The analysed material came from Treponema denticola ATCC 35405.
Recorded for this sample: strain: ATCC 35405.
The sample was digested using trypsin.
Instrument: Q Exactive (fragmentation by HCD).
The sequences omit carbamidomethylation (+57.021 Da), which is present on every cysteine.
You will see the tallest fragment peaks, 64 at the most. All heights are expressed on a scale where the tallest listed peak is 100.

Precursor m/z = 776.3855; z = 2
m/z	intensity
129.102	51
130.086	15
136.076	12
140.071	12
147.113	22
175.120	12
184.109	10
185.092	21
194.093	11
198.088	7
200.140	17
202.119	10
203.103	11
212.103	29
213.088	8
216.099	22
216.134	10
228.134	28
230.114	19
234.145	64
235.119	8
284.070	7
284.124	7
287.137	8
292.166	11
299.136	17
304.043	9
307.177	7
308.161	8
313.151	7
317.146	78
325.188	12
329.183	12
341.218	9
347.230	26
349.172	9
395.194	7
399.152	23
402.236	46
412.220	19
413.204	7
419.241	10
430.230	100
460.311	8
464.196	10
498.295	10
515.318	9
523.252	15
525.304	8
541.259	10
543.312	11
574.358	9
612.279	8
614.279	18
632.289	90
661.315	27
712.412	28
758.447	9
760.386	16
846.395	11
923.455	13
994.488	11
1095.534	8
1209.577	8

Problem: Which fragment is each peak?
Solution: y1 +K = 147.113, y2 +S = 234.145, y3 +D = 349.172, y4 +D = 464.196, y6 +PA = 632.289, y7 +K = 760.386, y8 +Y = 923.455, y9 +A = 994.488, y10 +T = 1095.534, y11 +N = 1209.577, b2 +QT = 230.114, y1-H2O = 129.102, y1-NH3 = 130.086, y2-H2O = 216.134, y6-H2O = 614.279, b2-H2O = 212.103, b2-NH3 = 213.088, b3-H2O = 325.188, b5-NH3 = 541.259, a2 = 202.119, internal PAD = 284.124, internal NTA = 287.137, internal TIN = 329.183, internal PADD = 399.152, internal KPAD = 412.220, internal TINT = 430.230, imm Y = 136.076

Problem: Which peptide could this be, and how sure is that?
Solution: QTINTAYKPADDSK
Chance of being right: 99%

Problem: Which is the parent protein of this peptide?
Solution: Flagellar hook-associated protein 2 (fliD, Q73MN6), residues 492 to 505.

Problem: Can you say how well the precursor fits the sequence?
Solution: The calculated m/z is 776.3861, so the error is -0.8 ppm.

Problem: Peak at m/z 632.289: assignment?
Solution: At m/z 632.289 the ion is y6, which denotes the last 6 residues (PADDSK), charge 1+.

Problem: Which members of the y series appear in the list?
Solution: y1, y2, y3, y4, y6, y7, y8, y9, y10 and y11.